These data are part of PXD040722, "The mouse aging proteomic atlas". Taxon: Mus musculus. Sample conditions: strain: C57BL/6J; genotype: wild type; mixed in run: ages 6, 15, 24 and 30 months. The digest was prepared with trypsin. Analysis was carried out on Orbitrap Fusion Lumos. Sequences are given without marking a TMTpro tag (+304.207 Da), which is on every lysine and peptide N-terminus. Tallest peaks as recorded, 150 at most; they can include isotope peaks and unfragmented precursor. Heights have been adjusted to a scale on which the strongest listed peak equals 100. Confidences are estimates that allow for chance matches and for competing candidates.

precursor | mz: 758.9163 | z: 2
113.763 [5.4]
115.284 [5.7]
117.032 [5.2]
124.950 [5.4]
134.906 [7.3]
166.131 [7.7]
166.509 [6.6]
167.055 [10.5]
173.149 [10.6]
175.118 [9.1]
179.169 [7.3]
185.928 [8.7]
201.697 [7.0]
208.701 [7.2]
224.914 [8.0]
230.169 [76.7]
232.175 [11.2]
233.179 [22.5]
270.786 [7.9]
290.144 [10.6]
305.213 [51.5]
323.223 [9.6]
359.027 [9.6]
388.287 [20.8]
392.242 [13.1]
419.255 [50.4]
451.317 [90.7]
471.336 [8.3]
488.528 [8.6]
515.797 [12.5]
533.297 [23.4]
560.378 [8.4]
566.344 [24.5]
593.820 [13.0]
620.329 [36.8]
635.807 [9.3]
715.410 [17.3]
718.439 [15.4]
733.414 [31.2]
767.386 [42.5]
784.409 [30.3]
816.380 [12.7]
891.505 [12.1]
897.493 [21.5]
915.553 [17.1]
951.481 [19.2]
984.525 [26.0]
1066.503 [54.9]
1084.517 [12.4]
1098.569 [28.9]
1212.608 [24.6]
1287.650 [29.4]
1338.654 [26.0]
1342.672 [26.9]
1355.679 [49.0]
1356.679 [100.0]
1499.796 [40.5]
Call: NNSLW[Dioxidation]DK [0.90]
Calculated monoisotopic mass: 1515.8179 Da | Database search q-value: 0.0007 | Protein's organism: Mus musculus | Measured neutral mass: 1515.818 Da | Residues whose order the peaks leave open: none
Identified fragments: 305.213 cleaved tag, 419.255 b1+, 451.317 y1+, 533.297 b2+, 566.344 y2+, 620.329 b3+, 733.414 b4+, 767.386 y3-NH3+, 784.409 y3+, 897.493 y4+, 951.481 b5+, 984.525 y5+, 1066.503 b6+, 1098.569 y6+